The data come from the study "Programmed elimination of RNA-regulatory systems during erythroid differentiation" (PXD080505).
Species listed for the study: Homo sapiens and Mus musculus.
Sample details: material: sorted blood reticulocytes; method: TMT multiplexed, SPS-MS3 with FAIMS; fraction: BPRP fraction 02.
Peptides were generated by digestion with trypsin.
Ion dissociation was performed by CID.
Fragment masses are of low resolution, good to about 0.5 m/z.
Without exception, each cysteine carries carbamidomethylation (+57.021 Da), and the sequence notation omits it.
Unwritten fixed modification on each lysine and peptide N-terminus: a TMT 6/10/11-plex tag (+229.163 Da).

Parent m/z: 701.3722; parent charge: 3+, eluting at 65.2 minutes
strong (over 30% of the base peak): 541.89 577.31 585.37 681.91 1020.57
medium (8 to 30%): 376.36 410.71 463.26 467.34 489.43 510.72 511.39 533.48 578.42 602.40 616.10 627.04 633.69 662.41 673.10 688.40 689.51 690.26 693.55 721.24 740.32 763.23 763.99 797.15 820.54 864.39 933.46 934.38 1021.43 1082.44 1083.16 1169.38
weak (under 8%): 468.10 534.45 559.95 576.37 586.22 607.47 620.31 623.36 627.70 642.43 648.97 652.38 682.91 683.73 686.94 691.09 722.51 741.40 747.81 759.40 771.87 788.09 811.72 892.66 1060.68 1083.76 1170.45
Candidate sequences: {"NFTEVLSPNMYNSK": 0.99}
Modifications: only the fixed ones; Elemental formula: C88[13C]8H150N20[15N]2O28S; Theoretical neutral mass: 2101.0920 Da; Error: +1.3 ppm; Explained intensity: 62%; Bonds covered: 7 of 13; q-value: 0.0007; Precursor neutral mass: 2101.095 Da; Residues the ladder does not order: N1-E4, V5-L6, P8-M10
Identified fragments: 376.36 y1+, 463.26 y2+, 510.72 b7++, 541.89 y7++, 577.31 y3+, 578.42 y3+ 13C, 585.37 y8++, 607.47 b9-H2O++, 673.10 b10-H2O++, 681.91 b10++, 721.24 b4+, 722.51 y4-H2O+, 740.32 y4+, 741.40 y4+ 13C, 763.23 b11++, 820.54 b12++ or b5+, 864.39 b13++, 933.46 b6+, 934.38 b6+ 13C, 1020.57 b7+, 1021.43 b7+ 13C, 1082.44 y7+, 1169.38 y8+, 1170.45 y8+ 13C